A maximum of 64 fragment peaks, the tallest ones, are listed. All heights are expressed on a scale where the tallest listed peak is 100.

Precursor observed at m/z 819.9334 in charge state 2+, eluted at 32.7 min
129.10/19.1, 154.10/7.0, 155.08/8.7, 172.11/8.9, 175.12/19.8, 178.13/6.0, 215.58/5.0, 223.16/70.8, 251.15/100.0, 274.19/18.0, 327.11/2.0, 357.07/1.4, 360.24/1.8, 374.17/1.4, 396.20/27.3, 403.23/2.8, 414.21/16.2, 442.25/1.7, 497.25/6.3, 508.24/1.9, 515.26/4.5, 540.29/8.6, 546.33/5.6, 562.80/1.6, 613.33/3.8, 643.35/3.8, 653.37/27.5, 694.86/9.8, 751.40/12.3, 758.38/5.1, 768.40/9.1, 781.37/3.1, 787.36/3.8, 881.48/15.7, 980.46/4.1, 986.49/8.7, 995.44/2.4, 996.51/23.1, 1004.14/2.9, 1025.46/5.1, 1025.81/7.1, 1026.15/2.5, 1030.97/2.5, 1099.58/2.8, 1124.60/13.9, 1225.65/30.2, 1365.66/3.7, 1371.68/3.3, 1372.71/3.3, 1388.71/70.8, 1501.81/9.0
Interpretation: HLYTKDIDIHEVR [0.99]
PTMs: none | Formula: C73H115N21O22 | Calculated mass: 1637.8526 Da | Precursor mass error: -0.2 ppm | Cleavages seen: 12 of 12 | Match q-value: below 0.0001 | Protein's organism: Mus musculus | Order taken from the database: none
Peaks accounted for:
129.10/19.1 [?], 154.10/7.0 [?], 155.08/8.7 [?], 172.11/8.9 [?], 175.12/19.8 [y1], 178.13/6.0 [?], 215.58/5.0 [?], 223.16/70.8 [a2], 251.15/100.0 [b2], 274.19/18.0 [y2], 327.11/2.0 [?], 357.07/1.4 [?], 360.24/1.8 [?], 374.17/1.4 [?], 396.20/27.3 [b3-18], 403.23/2.8 [y3], 414.21/16.2 [b3], 442.25/1.7 [?], 497.25/6.3 [b4-18], 508.24/1.9 [internal YTKD], 515.26/4.5 [b4], 540.29/8.6 [y4], 546.33/5.6 [?], 562.80/1.6 [y9^2], 613.33/3.8 [y10^2], 643.35/3.8 [b5], 653.37/27.5 [y5], 694.86/9.8 [y11^2], 751.40/12.3 [y12^2], 758.38/5.1 [b6], 768.40/9.1 [y6], 781.37/3.1 [?], 787.36/3.8 [?], 881.48/15.7 [y7], 980.46/4.1 [?], 986.49/8.7 [b8], 995.44/2.4 [?], 996.51/23.1 [y8], 1004.14/2.9 [?], 1025.46/5.1 [?], 1025.81/7.1 [?], 1026.15/2.5 [?], 1030.97/2.5 [?], 1099.58/2.8 [b9], 1124.60/13.9 [y9], 1225.65/30.2 [y10], 1365.66/3.7 [?], 1371.68/3.3 [y11-17], 1372.71/3.3 [?], 1388.71/70.8 [y11], 1501.81/9.0 [y12]

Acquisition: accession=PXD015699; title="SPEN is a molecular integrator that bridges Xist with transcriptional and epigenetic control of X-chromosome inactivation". Source species: Mus musculus. The sample: material: nuclear extract; extract: GFP-trap immunoprecipitate. The digestion used trypsin. Data were collected with HCD fragmentation on Q Exactive HF-X.